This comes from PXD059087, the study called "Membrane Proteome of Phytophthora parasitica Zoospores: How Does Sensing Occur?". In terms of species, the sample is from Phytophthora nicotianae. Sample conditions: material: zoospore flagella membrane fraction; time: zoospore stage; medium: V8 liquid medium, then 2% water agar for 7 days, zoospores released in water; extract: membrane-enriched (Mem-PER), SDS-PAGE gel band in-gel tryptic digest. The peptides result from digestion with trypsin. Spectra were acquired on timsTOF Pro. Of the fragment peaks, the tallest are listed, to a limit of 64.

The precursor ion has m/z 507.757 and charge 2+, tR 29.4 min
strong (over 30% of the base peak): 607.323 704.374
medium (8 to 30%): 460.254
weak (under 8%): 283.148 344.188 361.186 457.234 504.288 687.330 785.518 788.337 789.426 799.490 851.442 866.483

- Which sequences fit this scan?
  YFPFVEGR
P(correct): 0.99

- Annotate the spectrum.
  283.148 is a2; 361.186 is y3; 460.254 is y4; 607.323 is y5; 704.374 is y6; 851.442 is y7

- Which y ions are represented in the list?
  y3, y4, y5, y6 and y7.

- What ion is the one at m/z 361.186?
  The ion observed at m/z 361.186 is y3. It represents the last 3 residues (EGR), charge 1+.